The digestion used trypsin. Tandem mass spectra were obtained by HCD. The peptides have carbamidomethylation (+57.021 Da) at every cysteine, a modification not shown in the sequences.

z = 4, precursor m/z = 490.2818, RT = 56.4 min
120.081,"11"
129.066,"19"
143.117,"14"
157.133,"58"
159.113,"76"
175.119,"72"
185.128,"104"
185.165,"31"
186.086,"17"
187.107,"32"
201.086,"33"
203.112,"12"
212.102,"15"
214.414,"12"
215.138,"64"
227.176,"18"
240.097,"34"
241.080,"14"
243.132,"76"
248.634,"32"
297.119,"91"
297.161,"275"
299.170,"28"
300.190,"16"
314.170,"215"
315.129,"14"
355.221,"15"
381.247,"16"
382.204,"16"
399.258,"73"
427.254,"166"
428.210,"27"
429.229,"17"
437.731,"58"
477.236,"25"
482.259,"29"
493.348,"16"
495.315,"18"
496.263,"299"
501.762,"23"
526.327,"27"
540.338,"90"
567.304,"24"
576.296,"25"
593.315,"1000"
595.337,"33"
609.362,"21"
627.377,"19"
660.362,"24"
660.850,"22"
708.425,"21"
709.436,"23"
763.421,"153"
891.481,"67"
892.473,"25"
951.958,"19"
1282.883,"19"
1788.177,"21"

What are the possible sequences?
LAELLVSVLEQGLPPSHR (0.99)

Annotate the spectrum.
m/z 593.315: y5+
m/z 496.263: y4+
m/z 297.161: y5++
m/z 314.170: b3+
m/z 427.254: b4+
m/z 763.421: y7+
m/z 185.128: b2+
m/z 297.119: int EQG-H2O
m/z 540.338: b5+
m/z 159.113: int VS-CO
m/z 243.132: int EL
m/z 399.258: a4+
m/z 175.119: y1+
m/z 891.481: y8+
m/z 215.138: int EL-CO
m/z 157.133: a2+
m/z 437.731: y8-NH3++
m/z 201.086: int AE
m/z 187.107: int VS
m/z 248.634: y4++
m/z 299.170: int QGL
m/z 660.362: y12++
m/z 567.304: y10++
m/z 501.762: y9-H2O++
m/z 708.425: b7-H2O+
m/z 227.176: int LL
m/z 186.086: int QG
m/z 300.190: int LVS
m/z 315.129: int EQG